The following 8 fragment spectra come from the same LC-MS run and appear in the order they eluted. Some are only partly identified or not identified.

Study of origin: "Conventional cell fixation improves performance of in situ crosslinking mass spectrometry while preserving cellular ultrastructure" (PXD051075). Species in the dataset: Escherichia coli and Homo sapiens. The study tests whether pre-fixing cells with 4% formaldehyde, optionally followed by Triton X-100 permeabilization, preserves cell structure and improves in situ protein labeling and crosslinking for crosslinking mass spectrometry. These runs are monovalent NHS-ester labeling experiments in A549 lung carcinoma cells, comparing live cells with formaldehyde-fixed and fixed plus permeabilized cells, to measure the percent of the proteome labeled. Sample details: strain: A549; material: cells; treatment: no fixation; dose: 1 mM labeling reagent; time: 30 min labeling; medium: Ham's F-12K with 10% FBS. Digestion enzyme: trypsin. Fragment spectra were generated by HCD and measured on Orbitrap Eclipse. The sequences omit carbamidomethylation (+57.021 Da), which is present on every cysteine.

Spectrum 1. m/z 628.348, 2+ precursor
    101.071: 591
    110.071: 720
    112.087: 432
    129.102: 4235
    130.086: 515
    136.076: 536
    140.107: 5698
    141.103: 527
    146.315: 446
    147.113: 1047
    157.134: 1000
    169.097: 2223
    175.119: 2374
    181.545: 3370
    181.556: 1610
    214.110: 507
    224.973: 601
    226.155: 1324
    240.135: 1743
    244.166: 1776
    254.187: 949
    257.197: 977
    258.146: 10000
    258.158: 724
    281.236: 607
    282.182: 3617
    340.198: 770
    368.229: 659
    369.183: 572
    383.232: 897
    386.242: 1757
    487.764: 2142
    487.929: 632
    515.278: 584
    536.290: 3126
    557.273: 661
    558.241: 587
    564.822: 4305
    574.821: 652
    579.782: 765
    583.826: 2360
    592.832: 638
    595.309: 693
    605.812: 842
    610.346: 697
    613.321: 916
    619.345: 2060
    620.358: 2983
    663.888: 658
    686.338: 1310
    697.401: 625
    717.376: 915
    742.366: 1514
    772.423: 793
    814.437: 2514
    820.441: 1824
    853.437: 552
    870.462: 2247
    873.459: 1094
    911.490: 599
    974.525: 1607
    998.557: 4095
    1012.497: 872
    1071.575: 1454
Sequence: K[+56.0262]PTTEEKKPAA
Probability correct: 85%
Fragment annotation: 141.10 -> int(PA-CO) | 157.13 -> a1 | 169.10 -> int(PA) | 226.16 -> int(KP) | 240.14 -> y3-H2O | 254.19 -> a2 | 257.20 -> int(KK) | 258.15 -> y3 | 282.18 -> b2 | 368.23 -> y4-H2O | 383.23 -> b3 | 386.24 -> y4 | 487.76 -> y9(2+) | 536.29 -> y10(2+) | 558.24 -> int(PTTEE) | 574.82 -> b10-H2O(2+) | 583.83 -> b10(2+) | 595.31 -> b5-H2O | 613.32 -> b5 | 619.35 -> p-H2O(2+) | 686.34 -> int(PTTEEK) | 742.37 -> b6 | 772.42 -> y7 | 853.44 -> b7-NH3 | 870.46 -> b7 | 974.53 -> y9 | 998.56 -> b8 | 1071.58 -> y10

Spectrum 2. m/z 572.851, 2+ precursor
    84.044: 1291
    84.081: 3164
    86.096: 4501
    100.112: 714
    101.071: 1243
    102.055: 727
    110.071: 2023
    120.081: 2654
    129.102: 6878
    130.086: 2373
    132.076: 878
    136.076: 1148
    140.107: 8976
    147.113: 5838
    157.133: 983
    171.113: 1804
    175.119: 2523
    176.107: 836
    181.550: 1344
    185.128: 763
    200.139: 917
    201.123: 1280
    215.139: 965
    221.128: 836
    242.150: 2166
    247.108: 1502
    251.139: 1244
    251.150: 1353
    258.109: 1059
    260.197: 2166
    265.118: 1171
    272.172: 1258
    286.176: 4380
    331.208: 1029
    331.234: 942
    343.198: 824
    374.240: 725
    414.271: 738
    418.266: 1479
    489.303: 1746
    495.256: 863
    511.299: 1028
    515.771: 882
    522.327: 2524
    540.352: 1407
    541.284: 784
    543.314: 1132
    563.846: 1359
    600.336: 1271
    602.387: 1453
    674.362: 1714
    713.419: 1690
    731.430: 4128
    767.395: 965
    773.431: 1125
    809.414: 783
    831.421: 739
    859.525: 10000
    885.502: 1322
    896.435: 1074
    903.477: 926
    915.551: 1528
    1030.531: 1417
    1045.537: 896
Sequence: TK[+56.0262]KELASALK
Probability correct: 90%
Fragment annotation: 84.04 -> imm E-H2O | 84.08 -> imm K-NH3 | 86.10 -> imm L/I | 102.06 -> imm E | 129.10 -> y1-H2O | 130.09 -> y1-NH3 | 147.11 -> y1 | 260.20 -> y2 | 286.18 -> b2 | 331.23 -> y3 | 343.20 -> int(LASA) | 414.27 -> b3 | 418.27 -> y4 | 489.30 -> y5 | 522.33 -> y9(2+) | 543.31 -> b4 | 563.85 -> p-H2O(2+) | 602.39 -> y6 | 713.42 -> y7-H2O | 731.43 -> y7 | 859.53 -> y8 | 885.50 -> b8

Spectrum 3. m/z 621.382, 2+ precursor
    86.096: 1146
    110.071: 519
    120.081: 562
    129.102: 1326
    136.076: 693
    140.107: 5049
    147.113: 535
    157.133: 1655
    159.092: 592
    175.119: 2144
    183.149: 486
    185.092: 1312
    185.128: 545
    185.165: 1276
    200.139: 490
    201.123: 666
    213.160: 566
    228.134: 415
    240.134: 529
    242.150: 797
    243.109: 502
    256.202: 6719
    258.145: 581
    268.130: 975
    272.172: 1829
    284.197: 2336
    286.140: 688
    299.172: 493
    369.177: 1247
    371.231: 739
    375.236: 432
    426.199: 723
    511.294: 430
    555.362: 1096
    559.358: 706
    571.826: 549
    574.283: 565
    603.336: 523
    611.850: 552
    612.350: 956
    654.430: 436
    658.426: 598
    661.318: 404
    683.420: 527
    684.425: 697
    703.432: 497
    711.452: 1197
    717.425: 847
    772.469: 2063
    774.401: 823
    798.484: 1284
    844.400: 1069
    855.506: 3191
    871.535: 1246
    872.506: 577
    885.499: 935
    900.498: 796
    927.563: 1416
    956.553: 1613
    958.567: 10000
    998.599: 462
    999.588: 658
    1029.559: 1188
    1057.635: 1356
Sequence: K[+56.0262]VSVNVK[+56.0262]TVR
Probability correct: 80%
Other contenders: [+56.0262]-KVSVNVK[+56.0262]TVR - 10%
Fragment annotation (first sequence): 157.13 -> a1 | 175.12 -> y1 | 256.20 -> a2 | 284.20 -> b2 | 371.23 -> b3 | 375.24 -> y3 | 559.36 -> y4 | 658.43 -> y5 | 772.47 -> y6 | 871.54 -> y7 | 958.57 -> y8 | 1057.64 -> y9

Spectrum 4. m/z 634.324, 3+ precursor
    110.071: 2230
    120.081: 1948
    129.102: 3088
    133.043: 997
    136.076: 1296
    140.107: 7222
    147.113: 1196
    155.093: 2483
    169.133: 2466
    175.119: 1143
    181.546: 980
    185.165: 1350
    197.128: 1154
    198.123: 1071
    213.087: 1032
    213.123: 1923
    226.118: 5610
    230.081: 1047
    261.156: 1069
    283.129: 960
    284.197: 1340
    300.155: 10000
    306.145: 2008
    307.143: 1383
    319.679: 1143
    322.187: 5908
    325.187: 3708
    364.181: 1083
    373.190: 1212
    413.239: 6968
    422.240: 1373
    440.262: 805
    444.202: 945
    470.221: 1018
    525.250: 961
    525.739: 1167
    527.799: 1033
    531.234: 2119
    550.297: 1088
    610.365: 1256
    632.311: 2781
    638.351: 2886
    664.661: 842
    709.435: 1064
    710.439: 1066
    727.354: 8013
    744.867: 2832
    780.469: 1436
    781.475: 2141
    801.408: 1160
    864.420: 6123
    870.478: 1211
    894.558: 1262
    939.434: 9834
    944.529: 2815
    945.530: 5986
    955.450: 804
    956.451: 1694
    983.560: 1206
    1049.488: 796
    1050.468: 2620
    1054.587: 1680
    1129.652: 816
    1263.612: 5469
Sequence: DK[+56.0262]LPQPVQPDPVSHCK
Probability correct: 90%
Fragment annotation: 110.07 -> imm H | 129.10 -> y1-H2O | 133.04 -> imm C(cam) | 147.11 -> y1 | 169.13 -> int(PV-CO) | 197.13 -> int(PV) | 198.12 -> int(PQ-CO) | 213.09 -> int(PD) | 226.12 -> int(PQ) | 283.13 -> b2-NH3 | 300.16 -> b2 | 307.14 -> y2 | 319.68 -> b5(2+) | 325.19 -> int(QPV) | 364.18 -> y6(2+) | 413.24 -> b3 | 422.24 -> int(PQPV) | 444.20 -> y3 | 470.22 -> y8(2+) | 525.25 -> y9-H2O(2+) | 525.74 -> y9-NH3(2+) | 531.23 -> y4 | 550.30 -> int(PQPVQ) | 632.31 -> y11(2+) | 638.35 -> b5 | 727.35 -> y6 | 744.87 -> y13(2+) | 801.41 -> y14(2+) | 939.43 -> y8 | 1049.49 -> y9-H2O | 1050.47 -> y9-NH3 | 1263.61 -> y11

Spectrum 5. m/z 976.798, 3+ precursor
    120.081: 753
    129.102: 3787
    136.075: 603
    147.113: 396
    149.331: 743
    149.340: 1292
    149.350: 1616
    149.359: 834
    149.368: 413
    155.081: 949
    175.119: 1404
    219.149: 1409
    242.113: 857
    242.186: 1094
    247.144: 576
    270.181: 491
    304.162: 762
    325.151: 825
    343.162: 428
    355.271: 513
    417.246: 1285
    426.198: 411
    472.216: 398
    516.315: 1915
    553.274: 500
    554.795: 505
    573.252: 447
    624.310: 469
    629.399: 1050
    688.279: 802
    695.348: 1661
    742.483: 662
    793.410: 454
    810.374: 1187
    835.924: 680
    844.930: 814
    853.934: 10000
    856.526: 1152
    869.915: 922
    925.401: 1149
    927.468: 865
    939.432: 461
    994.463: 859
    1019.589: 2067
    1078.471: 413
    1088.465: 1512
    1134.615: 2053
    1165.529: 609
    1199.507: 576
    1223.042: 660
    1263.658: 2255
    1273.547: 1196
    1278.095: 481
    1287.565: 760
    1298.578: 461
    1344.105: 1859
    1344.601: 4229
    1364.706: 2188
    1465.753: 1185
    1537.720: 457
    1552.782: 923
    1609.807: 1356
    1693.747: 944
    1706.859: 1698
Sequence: LKLEDFFARN[+0.9840]SYVAGQYDDAASYQR
Probability correct: 90%
Fragment annotation: 120.08 -> imm F | 136.08 -> imm Y | 175.12 -> y1 | 242.19 -> b2 | 355.27 -> b3 | 553.27 -> y4 | 624.31 -> y5 | 695.35 -> y6 | 810.37 -> y7 | 925.40 -> y8 | 1088.47 -> y9 | 1165.53 -> y20(2+) | 1199.51 -> y10-NH3 | 1223.04 -> y21(2+) | 1273.55 -> y11 | 1287.57 -> y22(2+) | 1344.11 -> y23(2+) | 1344.60 -> y23(2+) M+1 | 1693.75 -> y15

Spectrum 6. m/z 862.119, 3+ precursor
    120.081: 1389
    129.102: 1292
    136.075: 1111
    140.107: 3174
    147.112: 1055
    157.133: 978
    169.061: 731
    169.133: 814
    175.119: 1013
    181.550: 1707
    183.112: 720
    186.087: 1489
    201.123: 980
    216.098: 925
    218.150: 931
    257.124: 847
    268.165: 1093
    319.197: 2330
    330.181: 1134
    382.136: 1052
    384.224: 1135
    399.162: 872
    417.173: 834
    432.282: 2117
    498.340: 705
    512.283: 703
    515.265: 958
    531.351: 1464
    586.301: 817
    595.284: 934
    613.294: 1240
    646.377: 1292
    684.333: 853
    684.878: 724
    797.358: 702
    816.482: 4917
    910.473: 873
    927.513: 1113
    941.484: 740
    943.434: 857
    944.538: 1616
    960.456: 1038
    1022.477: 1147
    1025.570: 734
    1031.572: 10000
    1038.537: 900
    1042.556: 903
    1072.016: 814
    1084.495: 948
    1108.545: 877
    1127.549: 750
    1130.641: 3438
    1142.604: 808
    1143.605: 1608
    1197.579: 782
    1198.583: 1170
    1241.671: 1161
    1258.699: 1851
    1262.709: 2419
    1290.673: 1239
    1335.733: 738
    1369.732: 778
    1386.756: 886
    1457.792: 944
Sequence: GQGSSPVAMQK[+56.0262]AQQVSQGLDVLTAK
Probability correct: 90%
Fragment annotation: 129.10 -> y1-H2O | 147.11 -> y1 | 169.06 -> b2-NH3 | 186.09 -> b2 | 201.12 -> y2-NH3 | 216.10 -> int(SQ) | 218.15 -> y2 | 257.12 -> int(QQ) | 268.17 -> int(PVA) | 319.20 -> y3 | 384.22 -> int(QK[+56.0262]A) | 399.16 -> b5-H2O | 417.17 -> b5 | 432.28 -> y4 | 512.28 -> int(QK[+56.0262]AQ) | 515.27 -> int(AMQK[+56.0262]) | 531.35 -> y5 | 595.28 -> b7-H2O | 613.29 -> b7 | 646.38 -> y6 | 684.33 -> b8 | 684.88 -> y13-H2O(2+) | 797.36 -> b9-H2O | 816.48 -> y8 | 927.51 -> y9-NH3 | 943.43 -> b10 | 944.54 -> y9 | 1031.57 -> y10 | 1127.55 -> b11 | 1130.64 -> y11 | 1198.58 -> b12 | 1241.67 -> y12-NH3 | 1258.70 -> y12 | 1369.73 -> y13-NH3 | 1386.76 -> y13 | 1457.79 -> y14

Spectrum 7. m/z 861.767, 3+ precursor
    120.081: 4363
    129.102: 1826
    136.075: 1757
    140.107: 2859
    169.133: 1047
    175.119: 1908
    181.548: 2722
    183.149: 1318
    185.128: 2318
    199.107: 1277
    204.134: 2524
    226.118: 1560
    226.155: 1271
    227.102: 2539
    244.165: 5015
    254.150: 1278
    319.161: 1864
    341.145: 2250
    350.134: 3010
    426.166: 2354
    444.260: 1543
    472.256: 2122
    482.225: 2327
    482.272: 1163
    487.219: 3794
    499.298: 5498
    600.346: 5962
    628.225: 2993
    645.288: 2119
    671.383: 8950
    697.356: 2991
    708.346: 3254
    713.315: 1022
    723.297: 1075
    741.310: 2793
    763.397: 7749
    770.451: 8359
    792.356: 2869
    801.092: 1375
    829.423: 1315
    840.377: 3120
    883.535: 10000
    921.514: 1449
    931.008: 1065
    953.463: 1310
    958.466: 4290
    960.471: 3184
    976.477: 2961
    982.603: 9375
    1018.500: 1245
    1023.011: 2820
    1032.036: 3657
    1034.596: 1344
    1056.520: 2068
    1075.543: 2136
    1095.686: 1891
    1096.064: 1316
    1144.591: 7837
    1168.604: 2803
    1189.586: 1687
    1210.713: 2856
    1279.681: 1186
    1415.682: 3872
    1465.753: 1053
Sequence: GPVFAPPYEPLPENVK[+56.0262]FYYDGK
Probability correct: 90%
Fragment annotation: 120.08 -> imm F | 129.10 -> y1-H2O | 136.08 -> imm Y | 204.13 -> y2 | 226.16 -> a3 | 254.15 -> b3 | 319.16 -> y3 | 341.15 -> int(PEN) | 444.26 -> a5 | 472.26 -> b5 | 482.23 -> y4 | 487.22 -> int(PPYE) | 645.29 -> y5 | 697.36 -> int(PPYEPL) | 708.35 -> y11(2+) | 792.36 -> y6 | 829.42 -> b8 | 958.47 -> b9 | 976.48 -> y7 | 1056.52 -> y17(2+) | 1075.54 -> y8 | 1168.60 -> b11 | 1189.59 -> y9 | 1415.68 -> y11

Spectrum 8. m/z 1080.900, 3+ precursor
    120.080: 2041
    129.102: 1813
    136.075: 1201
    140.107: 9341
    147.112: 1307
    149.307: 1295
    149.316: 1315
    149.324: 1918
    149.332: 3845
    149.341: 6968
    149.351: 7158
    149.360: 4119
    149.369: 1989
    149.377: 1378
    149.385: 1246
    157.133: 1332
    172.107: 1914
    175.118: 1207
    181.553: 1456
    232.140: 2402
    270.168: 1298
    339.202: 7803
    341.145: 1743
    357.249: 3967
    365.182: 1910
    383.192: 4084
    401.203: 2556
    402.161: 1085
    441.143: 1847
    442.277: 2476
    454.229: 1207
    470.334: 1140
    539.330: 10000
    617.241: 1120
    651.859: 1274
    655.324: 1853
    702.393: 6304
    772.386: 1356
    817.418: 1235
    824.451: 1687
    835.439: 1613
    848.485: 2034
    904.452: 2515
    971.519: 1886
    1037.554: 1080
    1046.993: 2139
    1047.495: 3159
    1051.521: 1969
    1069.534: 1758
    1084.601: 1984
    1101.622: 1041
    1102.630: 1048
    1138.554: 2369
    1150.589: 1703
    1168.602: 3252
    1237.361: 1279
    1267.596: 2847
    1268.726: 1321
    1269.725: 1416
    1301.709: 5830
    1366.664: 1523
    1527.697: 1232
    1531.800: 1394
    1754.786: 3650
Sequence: ESK[+56.0262]ISSLMHVPPSLFTEPNEISQYLPIK
Probability correct: 40%
Fragment annotation: 120.08 -> imm F | 129.10 -> y1-H2O | 136.08 -> imm Y | 147.11 -> y1 | 341.15 -> int(EPN) | 357.25 -> y3 | 383.19 -> b3-H2O | 401.20 -> b3 | 454.23 -> int(PNEI) | 470.33 -> y4 | 848.49 -> y7 | 1051.52 -> b9-H2O | 1069.53 -> b9 | 1150.59 -> b10-H2O | 1168.60 -> b10 | 1301.71 -> y11 | 1531.80 -> y13